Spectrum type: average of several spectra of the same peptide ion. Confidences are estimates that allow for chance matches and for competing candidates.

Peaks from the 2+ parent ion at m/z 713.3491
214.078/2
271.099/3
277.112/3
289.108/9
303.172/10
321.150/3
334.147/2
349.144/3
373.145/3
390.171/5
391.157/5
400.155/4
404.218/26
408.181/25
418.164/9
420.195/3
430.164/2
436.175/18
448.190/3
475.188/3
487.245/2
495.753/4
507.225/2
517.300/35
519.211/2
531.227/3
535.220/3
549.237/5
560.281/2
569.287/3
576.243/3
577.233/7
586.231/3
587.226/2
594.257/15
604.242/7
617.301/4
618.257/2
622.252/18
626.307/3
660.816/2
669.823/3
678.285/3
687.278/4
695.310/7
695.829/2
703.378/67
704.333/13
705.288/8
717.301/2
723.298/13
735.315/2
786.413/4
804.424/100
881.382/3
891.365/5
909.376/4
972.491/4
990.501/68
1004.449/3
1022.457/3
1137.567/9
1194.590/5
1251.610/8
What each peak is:
214.08  b3-H2O+
271.10  b4-H2O+
289.11  b4+
303.17  y3+
334.15  int FW
349.14  int SGGF
404.22  y4+
408.18  a5+
418.16  b5-H2O+
436.18  b5+
448.19  int GGFW
487.25  y8-NH3++
495.75  y8++
517.30  y5+
560.28  y9-H2O++
569.29  y9++
594.26  a6+
604.24  b6-H2O+
617.30  y11-H2O++
622.25  b6+
626.31  y11++
660.82  y12-H2O++
669.82  y12++
695.31  a7+
703.38  y6+
704.33  precursor-H2O++
705.29  b7-H2O+
723.30  b7+
786.41  y7-H2O+
804.42  y7+
881.38  a8+
891.37  b8-H2O+
909.38  b8+
972.49  y8-H2O+
990.50  y8+
1004.45  b9-H2O+
1022.46  b9+
1137.57  y9+
1194.59  y10+
1251.61  y11+
Best match: SSGGFWTWLTGAR [0.99]
Modifications: none | Chemical formula: C66H92N18O18 | Calculated mass: 1424.6837 Da | Explained intensity: 88% | Order taken from the database: G11-R13

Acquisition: Species of origin: Zea mays. Peptide fragmentation: CID.